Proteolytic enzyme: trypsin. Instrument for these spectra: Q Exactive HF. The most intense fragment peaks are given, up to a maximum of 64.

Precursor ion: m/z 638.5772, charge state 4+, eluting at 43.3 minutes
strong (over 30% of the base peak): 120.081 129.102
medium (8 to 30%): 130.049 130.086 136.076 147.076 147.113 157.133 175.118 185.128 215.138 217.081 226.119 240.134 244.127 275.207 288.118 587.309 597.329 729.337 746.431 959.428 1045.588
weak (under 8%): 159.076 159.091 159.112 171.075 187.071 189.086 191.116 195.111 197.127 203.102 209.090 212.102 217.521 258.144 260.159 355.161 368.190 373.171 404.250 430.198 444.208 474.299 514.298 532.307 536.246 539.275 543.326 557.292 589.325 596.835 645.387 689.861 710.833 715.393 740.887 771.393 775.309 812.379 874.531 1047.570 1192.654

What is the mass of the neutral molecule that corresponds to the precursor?
2550.280 Da, found by subtracting 1.00728 from the m/z and multiplying the difference by 4.

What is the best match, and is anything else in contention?
LADKEGDTEITDAFGNKTIQEKK
Confidence: near certain, 99%

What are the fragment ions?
[(120.081, "imm. F"), (129.102, "y1-H2O"), (130.086, "y1-NH3"), (147.113, "y1"), (157.133, "a2"), (185.128, "b2"), (258.144, "y4-NH3(2+)"), (275.207, "y2"), (288.118, "int TDA"), (355.161, "int DKE-H2O"), (373.171, "int DKE"), (404.250, "y3"), (444.208, "int ADKE"), (514.298, "y4-H2O"), (532.307, "y4"), (539.275, "b5-H2O"), (557.292, "b5"), (596.835, "y10(2+)"), (645.387, "y5"), (689.861, "y12(2+)"), (729.337, "b7"), (746.431, "y6"), (812.379, "b8-H2O"), (874.531, "y7"), (959.428, "b9"), (1045.588, "y9"), (1192.654, "y10")]